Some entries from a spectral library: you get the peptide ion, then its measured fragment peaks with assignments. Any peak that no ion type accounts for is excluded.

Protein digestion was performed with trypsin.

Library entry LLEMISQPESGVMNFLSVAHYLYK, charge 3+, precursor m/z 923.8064
Mz 199.180 Int 468 = a2+
Mz 227.175 Int 507 = b2+
Mz 310.174 Int 86 = y2+
Mz 329.180 Int 83 = int. ISQ
Mz 356.218 Int 539 = b3+
Mz 374.174 Int 257 = int. LEM
Mz 459.266 Int 77 = a4+
Mz 487.258 Int 432 = b4+
Mz 723.387 Int 112 = y5+
Mz 794.423 Int 243 = y6+
Mz 977.993 Int 553 = y17++
Mz 978.491 Int 1000 = y17++ M+1
Mz 980.518 Int 253 = y8+
Mz 1033.513 Int 121 = y18-NH3++
Mz 1085.533 Int 108 = y19++
Mz 1093.605 Int 125 = y9+
Mz 1240.663 Int 100 = y10+
Mz 1354.705 Int 285 = y11+
Mz 1485.759 Int 259 = y12+
Mz 1728.865 Int 244 = y15+
Mz 1954.949 Int 98 = y17+
Confidence: 99%

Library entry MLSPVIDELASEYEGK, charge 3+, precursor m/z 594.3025
Mz 86.099 Int 488 = Imm-L/I
Mz 102.054 Int 326 = Imm-E
Mz 245.129 Int 326 = b2+
Mz 284.163 Int 163 = int. SPV
Mz 333.178 Int 326 = y3+
Mz 429.201 Int 163 = int. DELA
Mz 496.237 Int 488 = y4+
Mz 528.293 Int 326 = b5+
Mz 712.327 Int 814 = y6+
Mz 783.367 Int 1000 = y7+
Mz 885.434 Int 326 = b8+
Mz 1025.490 Int 326 = y9+
Mz 1140.509 Int 326 = y10+
Confidence: 99%